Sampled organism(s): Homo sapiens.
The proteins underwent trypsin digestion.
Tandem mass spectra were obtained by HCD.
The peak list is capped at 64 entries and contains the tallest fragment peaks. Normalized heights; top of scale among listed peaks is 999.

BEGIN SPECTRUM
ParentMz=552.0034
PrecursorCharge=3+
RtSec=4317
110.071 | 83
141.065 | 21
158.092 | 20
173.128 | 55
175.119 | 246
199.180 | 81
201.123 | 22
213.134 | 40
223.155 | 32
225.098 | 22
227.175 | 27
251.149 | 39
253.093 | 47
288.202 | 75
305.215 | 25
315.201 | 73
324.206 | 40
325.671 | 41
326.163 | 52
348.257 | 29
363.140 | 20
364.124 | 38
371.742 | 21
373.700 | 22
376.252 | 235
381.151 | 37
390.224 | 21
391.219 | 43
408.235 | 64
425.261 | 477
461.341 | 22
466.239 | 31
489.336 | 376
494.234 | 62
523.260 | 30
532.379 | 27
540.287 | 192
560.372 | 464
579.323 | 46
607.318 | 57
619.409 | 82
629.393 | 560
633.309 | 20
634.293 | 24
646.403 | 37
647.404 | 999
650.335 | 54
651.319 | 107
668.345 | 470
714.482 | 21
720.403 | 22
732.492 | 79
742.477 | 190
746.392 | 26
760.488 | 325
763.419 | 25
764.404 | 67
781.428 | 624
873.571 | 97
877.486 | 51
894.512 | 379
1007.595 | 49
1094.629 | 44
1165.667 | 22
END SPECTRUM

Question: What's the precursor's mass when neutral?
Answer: The value is 1652.988 Da, the product of (m/z − 1.00728) and 3.

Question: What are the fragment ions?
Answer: 175.119 is y1; 288.202 is y2; 425.261 is y3; 213.134 is y3^2+; 540.287 is y4; 668.345 is y5; 781.428 is y6; 391.219 is y6^2+; 894.512 is y7; 1007.595 is y8; 1094.629 is y9; 1165.667 is y10; 376.252 is b1; 489.336 is b2; 560.372 is b3; 647.404 is b4; 760.488 is b5; 873.571 is b6; 158.092 is y1-NH3; 408.235 is y3-NH3; 523.260 is y4-NH3; 650.335 is y5-H2O; 651.319 is y5-NH3; 325.671 is y5-H2O^2+; 326.163 is y5-NH3^2+; 763.419 is y6-H2O; 764.404 is y6-NH3; 877.486 is y7-NH3; 629.393 is b4-H2O; 742.477 is b5-H2O; 348.257 is a1; 461.341 is a2; 532.379 is a3; 619.409 is a4; 732.492 is a5; 173.128 is SI-CO internal; 199.180 is IL-CO internal; 201.123 is SI internal; 223.155 is HI-CO internal; 225.098 is DH-CO internal; 227.175 is IL internal; 251.149 is HI internal; 253.093 is DH internal; 381.151 is QDH internal; 494.234 is LQDH internal; 110.071 is immonium H; 305.215 is tag ion

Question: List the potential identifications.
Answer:
1. (+304.21)-ALASILLQDHIR (prob. 0.99)